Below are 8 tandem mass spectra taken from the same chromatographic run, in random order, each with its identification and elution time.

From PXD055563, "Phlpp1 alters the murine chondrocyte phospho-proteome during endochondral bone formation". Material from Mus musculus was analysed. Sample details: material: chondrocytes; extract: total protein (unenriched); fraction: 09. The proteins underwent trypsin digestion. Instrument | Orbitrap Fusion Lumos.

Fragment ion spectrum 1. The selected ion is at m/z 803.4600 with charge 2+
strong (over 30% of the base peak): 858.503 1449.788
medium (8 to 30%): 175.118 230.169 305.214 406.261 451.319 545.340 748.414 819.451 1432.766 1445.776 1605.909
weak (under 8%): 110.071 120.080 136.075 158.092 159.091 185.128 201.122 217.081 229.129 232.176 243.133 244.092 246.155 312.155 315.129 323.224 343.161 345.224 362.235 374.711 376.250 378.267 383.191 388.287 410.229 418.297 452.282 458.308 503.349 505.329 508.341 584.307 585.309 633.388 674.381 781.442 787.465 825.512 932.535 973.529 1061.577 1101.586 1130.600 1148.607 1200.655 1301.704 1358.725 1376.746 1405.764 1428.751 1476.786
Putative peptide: [+304.2071]-TVQDALESLVAR [confident]
Fragment ions: y8 858.503; prec 1605.909; y1 175.118; y5 545.340; whole tag 305.214; b4 748.414; b5 819.451; b1 406.261; y11 1200.655; b2 505.329; y10 1101.586; y1-17 158.092; y2-17 229.129; b6 932.535; y2 246.155; y9 973.529; b8-18 1130.600; y7 787.465; y4 458.308; internal-QDA 315.129; y6 674.381; b3 633.388; internal-VQD 343.161; b8 1148.607; y3 345.224; a1 378.267; b7 1061.577
Retention time: 108.6 min

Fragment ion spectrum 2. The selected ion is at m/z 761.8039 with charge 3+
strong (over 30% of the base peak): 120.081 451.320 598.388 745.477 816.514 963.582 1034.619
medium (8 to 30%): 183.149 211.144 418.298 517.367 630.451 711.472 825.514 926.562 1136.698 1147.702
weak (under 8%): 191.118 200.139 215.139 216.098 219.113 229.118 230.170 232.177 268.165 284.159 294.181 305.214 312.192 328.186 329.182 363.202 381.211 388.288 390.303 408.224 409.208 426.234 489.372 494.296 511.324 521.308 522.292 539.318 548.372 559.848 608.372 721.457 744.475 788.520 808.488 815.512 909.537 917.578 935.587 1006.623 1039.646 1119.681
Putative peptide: [+304.2071]-LVLDAFALPLTNLFK[+304.2071] [confident]
Fragment ions: b5 816.514; b4 745.477; y2 598.388; b7 1034.619; b6 963.582; immonium F 120.081; y1 451.320; b2 517.367; b1 418.298; y7 1136.698; b3 630.451; b8 1147.702; internal-LP-28 183.149; y3 711.472; internal-LP 211.144; y5 926.562; y4 825.514; internal-PLTNL 539.318; internal-PLT-18 294.181; internal-PLTN 426.234; internal-PLT 312.192; y7-17 1119.681; whole tag 305.214; a6 935.587; internal-LD 229.118; internal-TN 216.098; y6-18(2+) 511.324; a1 390.303; internal-LTN 329.182; y6 1039.646; a5 788.520; a7 1006.623; y5-17 909.537; internal-VLD 328.186; y4-17 808.488; internal-LT 215.139; internal-AF 219.113; a2 489.372; internal-AF-28 191.118; y7-18(2+) 559.848
Retention time: 133.4 min

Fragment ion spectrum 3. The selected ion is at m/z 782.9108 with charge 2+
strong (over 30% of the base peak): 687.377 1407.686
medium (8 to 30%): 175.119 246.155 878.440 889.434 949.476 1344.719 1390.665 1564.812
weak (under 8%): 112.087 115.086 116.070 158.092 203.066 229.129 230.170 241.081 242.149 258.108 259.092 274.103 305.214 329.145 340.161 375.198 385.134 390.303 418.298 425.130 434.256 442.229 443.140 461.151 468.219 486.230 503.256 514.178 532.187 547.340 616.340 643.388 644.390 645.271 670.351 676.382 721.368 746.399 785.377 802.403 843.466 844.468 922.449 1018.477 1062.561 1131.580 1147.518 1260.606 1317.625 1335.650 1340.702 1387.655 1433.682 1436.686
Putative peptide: [+304.2071]-LEESDALQEAR [confident]
Fragment ions: y6 687.377; y2 246.155; y1 175.119; b5 878.440; prec 1564.812; y8 889.434; b6 949.476; y1-17 158.092; b1 418.298; y9 1018.477; whole tag 305.214; y10 1147.518; b2 547.340; b3 676.382; internal-QE 258.108; y2-17 229.129; a1 390.303; b7 1062.561; y4 503.256; y4-17 486.230; internal-SDA 274.103; y5 616.340; internal-EE-18 241.081; y7 802.403; y3 375.198; internal-EESD 461.151; internal-ALQE 442.229; internal-LQ 242.149; internal-QEA 329.145; y6-17 670.351; y7-17 785.377; internal-SD 203.066; immonium R-17 112.087; internal-EE 259.092
Retention time: 61.0 min

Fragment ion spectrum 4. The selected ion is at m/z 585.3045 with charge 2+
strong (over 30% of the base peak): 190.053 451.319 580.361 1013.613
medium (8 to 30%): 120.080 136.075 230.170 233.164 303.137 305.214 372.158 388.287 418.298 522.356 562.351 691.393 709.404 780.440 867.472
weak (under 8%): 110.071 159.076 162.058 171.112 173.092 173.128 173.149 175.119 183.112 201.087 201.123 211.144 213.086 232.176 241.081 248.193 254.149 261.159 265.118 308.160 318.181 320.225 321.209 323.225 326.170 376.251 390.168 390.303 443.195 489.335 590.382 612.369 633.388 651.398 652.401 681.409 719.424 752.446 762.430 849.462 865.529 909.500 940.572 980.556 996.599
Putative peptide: [+42.0106]-M[+15.9949]LSAEEK[+304.2071] [confident]
Fragment ions: b1 190.053; y1 451.319; y2 580.361; y3 709.404; whole tag 305.214; y4 780.440; b3-18 372.158; b2 303.137; y5 867.472; y2-18 562.351; y3-18 691.393; internal-LS 201.123; internal-AE 201.087; a1 162.058; internal-LS-18 183.112; b4-18 443.195; internal-LS-28 173.128; b3 390.168; internal-SA 159.076; internal-AE-28 173.092; b3-64 326.170; y4-18 762.430; y6 980.556; y5-18 849.462
Retention time: 52.5 min

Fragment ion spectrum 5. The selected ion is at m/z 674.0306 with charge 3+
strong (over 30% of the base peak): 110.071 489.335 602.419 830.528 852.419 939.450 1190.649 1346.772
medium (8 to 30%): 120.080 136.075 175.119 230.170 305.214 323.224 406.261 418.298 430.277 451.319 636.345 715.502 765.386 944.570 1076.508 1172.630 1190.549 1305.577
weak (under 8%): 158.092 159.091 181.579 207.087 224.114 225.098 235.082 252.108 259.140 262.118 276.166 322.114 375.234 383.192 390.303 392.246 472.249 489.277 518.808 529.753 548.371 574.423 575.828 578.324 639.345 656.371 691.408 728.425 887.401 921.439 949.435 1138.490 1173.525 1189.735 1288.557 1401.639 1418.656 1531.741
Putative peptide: [+304.2071]-LALLDNHSSEFNVTR [confident]
Fragment ions: y8 939.450; immonium H 110.071; y7 852.419; b2 489.335; b3 602.419; b5 830.528; y1 175.119; b1 418.298; b6 944.570; y5 636.345; whole tag 305.214; y9 1076.508; immonium F 120.080; y10 1190.549; y6 765.386; b4 715.502; y11 1305.577; a1 390.303; y12 1418.656; internal-NH 252.108; y8-18 921.439; y4-17 472.249; a3 574.423; y2-17 259.140; internal-FN 262.118; y11-17 1288.557; y4 489.277; y10-17 1173.525; y1-17 158.092; y2 276.166; internal-HS-18 207.087; y13 1531.741; b8-18(2+) 575.828; internal-NH-28 224.114; y9-18(2+) 529.753; y3 375.234; y12-17 1401.639; internal-HS 225.098
Retention time: 86.9 min

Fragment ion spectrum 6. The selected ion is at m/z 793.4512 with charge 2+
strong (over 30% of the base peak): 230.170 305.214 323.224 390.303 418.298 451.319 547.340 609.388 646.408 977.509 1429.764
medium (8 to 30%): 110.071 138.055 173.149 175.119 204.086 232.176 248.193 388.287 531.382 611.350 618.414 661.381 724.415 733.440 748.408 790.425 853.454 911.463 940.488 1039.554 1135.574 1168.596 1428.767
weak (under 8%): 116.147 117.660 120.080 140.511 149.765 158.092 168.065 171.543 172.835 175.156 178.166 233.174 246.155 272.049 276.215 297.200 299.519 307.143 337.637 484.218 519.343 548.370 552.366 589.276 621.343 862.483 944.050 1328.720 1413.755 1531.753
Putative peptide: [+304.2071]-IEVSEDGTK[+304.2071] [confident]
Fragment ions: b1 418.298; whole tag 305.214; a1 390.303; b2 547.340; y3 609.388; y1 451.319; b3 646.408; b6 977.509; b4 733.440; y6 940.488; a3 618.414; y4 724.415; y8 1168.596; y7 1039.554; b8 1135.574; y5 853.454; b5 862.483; a2 519.343; y2 552.366
Retention time: 60.7 min

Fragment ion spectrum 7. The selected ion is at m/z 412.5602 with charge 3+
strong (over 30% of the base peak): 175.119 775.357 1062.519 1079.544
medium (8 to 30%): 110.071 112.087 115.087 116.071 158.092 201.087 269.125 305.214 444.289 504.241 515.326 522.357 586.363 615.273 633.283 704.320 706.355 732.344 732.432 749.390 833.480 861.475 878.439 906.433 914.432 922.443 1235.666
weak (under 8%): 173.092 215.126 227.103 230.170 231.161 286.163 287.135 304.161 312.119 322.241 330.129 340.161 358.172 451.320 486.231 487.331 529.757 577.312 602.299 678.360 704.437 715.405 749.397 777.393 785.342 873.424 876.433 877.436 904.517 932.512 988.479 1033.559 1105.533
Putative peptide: [+304.2071]-RAAEEAER [confident]
Fragment ions: y1 175.119; y7 775.357; b5 861.475; y4 504.241; y6 704.320; y5 633.283; b2-17 515.326; y1-17 158.092; a5 833.480; prec 1235.666; immonium R-17 112.087; internal-AE 201.087; b3-17 586.363; whole tag 305.214; b4 732.432; y5-18 615.273; b1(2+) 231.161; y2-17 287.135; internal-AE-28 173.092; b6 932.512; y4-18 486.231; a4 704.437; a6 904.517; y2 304.161; internal-AEE 330.129; y3-17 358.172; internal-AEE-18 312.119; b4-17 715.405
Retention time: 16.4 min

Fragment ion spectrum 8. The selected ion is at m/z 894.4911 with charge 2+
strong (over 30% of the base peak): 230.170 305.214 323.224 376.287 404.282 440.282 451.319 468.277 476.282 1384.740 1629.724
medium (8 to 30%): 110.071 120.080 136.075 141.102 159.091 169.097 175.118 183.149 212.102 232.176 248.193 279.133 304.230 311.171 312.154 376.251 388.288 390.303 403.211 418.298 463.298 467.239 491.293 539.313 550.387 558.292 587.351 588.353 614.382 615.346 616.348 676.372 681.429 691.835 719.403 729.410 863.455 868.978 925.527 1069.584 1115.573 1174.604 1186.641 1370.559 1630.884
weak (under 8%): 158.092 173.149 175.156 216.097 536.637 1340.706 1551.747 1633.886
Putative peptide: [+304.2071]-WLDGSPVDYK[+304.2071] [confident]
Fragment ions: whole tag 305.214; y1 451.319; y2 614.382; b1 491.293; a1 463.298; b3 719.403; y5 925.527; immonium Y 136.075; y7 1069.584; b5 863.455; immonium W 159.091; y3 729.410; b8 1174.604
Retention time: 92.9 min